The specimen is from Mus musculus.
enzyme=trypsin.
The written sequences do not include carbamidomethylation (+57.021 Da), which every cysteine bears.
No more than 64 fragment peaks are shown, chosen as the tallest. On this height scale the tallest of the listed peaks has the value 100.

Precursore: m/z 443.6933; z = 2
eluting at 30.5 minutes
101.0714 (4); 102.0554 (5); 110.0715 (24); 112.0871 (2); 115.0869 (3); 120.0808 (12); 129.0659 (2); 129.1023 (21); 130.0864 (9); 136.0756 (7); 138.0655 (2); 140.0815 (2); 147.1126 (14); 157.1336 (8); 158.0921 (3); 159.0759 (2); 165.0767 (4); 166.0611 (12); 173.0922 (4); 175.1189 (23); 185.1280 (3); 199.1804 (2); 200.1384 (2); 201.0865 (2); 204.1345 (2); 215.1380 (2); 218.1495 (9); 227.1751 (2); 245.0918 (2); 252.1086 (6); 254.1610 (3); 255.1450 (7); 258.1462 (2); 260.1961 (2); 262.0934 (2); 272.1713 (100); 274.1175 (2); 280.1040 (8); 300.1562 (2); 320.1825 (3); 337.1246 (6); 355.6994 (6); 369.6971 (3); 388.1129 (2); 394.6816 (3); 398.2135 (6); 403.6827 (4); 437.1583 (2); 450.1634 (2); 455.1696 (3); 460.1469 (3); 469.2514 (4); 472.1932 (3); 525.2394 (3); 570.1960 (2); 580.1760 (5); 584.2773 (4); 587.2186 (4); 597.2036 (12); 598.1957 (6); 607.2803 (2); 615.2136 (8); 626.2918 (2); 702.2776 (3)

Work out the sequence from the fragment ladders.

For the precursor at m/z 443.6933 in charge state 2+, the neutral mass is 885.372 Da.

y series, C-terminal residue first, counted from water plus a proton (19.018):
y1 175.1189: +156.1011 = R
y2 272.1713: +97.0524 = P
y 607.2803: +335.1090 = a gap of unknown composition
Delta (MH+ - last y): 279.10 = a gap of unknown composition

We read the b series from the N-terminus, starting from a proton (1.007):
b1 166.0611: +165.0538 = H with the terminal +27.99
b2 280.1040: +114.0429 = N
b3 337.1246: +57.0206 = G
b5 615.2136: +278.0890 = a mass that would fit D + Y, or F + M, or M + M(+15.99)
MH+ - H2O - last b ion: 253.16 = a mass that would fit P + R

Reading, N- to C-terminus: [Formyl]-HNG<278.0890>PR (unresolved stretches are given as masses).

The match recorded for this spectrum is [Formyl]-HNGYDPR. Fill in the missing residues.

278.0890 = YD (calculated 278.090)
Whole peptide: calculated 885.373 Da, measured 885.372.

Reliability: fairly high
Ions assigned:
- immonium H, 110.0715
- immonium R-NH3, 112.0871
- immonium Y, 136.0756
- a1, 138.0655
- y1-NH3, 158.0921
- b1, 166.0611
- y1, 175.1189
- a2, 252.1086
- y2-H2O, 254.1610
- y2-NH3, 255.1450
- b2-H2O, 262.0934
- y2, 272.1713
- b2, 280.1040
- b3, 337.1246
- NGYD internal, 450.1634
- a5, 587.2186
- b5-H2O, 597.2036
- y5, 607.2803
- b5, 615.2136